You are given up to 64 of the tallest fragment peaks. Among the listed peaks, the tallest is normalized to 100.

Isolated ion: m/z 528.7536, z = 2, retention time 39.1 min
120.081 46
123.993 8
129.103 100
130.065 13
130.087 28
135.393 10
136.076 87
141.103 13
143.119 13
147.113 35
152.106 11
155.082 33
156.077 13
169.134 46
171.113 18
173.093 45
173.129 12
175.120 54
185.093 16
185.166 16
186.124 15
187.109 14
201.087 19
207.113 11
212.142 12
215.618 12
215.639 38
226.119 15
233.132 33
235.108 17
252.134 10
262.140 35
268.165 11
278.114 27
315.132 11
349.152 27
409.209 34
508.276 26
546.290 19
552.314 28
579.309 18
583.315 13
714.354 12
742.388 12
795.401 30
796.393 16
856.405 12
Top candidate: AENYAVFDK
Estimated probability: 99%
Other candidates: none
Modifications: none; Molecular formula: C48H69N11O16; Error: +0.3 ppm; Explained intensity: 46%; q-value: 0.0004; Termini: one end was not made by the enzyme
Annotation: 120.08 -> imm F, 129.10 -> y1-H2O, 130.09 -> y1-NH3, 136.08 -> imm Y, 147.11 -> y1, 173.09 -> a2, 201.09 -> b2, 262.14 -> y2, 315.13 -> b3, 349.15 -> int(NYA), 409.21 -> y3, 508.28 -> y4, 579.31 -> y5, 742.39 -> y6

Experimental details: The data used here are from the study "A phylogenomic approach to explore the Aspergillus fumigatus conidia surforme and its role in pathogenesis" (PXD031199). Enzymatic digestion was performed using trypsin. Which instrument? Q Exactive HF.